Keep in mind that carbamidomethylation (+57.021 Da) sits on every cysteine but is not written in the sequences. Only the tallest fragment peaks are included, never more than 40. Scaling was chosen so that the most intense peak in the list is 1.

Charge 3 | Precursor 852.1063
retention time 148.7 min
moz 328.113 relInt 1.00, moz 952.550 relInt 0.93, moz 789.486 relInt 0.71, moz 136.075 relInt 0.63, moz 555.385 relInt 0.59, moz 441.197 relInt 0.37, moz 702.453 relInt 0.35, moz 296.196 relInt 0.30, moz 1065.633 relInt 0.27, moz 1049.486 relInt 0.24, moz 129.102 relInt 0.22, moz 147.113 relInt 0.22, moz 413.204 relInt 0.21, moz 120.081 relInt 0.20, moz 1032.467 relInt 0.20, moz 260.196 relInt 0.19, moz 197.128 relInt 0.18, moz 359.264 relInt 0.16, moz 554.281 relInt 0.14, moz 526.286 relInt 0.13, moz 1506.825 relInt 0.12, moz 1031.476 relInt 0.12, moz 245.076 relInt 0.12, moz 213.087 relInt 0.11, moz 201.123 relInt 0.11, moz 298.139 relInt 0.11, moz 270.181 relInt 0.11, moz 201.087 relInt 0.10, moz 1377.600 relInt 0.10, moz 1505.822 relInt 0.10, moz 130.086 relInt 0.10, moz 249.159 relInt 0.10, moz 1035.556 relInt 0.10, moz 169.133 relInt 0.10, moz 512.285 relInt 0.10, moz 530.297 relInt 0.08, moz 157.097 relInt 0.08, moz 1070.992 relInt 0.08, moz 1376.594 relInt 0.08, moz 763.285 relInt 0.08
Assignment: GVISDGNSYGVPDDLLYSFPVVIK (confident, 99%)
Mods: none
Chemical formula: C118H180N26O37
Precursor mass error: -1.3 ppm
Intensity explained: 87%
Bonds covered: 12 of 23
Precursor neutral mass: 2553.297 Da
Peak annotations: {"int. PDD": 328.113, "y8+": 952.550, "y7+": 789.486, "immonium Y": 136.075, "y5+": 555.385, "int. PDDL": 441.197, "y6+": 702.453, "int. PVV": 296.196, "y9+": 1065.633, "b11+": 1049.486, "a2+": 129.102, "y1+": 147.113, "immonium F": 120.081, "b11-NH3+": 1032.467, "y2+": 260.196, "int. VP": 197.128, "y3+": 359.264, "int. PDDLL": 554.281, "y13+ isotope": 1506.825, "b11-H2O+": 1031.476, "int. PD": 213.087, "int. IS": 201.123, "b3+": 270.181, "b14+ isotope": 1377.600, "y13+": 1505.822, "y1-NH3+": 130.086, "int. VP-CO": 169.133, "b2+": 157.097, "b14+": 1376.594}

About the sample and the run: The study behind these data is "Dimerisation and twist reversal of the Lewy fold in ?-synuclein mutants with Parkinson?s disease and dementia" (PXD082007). Organism: Homo sapiens. Sample details: material: brain; extract: sarkosyl-insoluble fraction; method: label-free LC-MS/MS, Q Exactive Plus. The protein sample was treated with trypsin for digestion. Method used for fragmentation: HCD.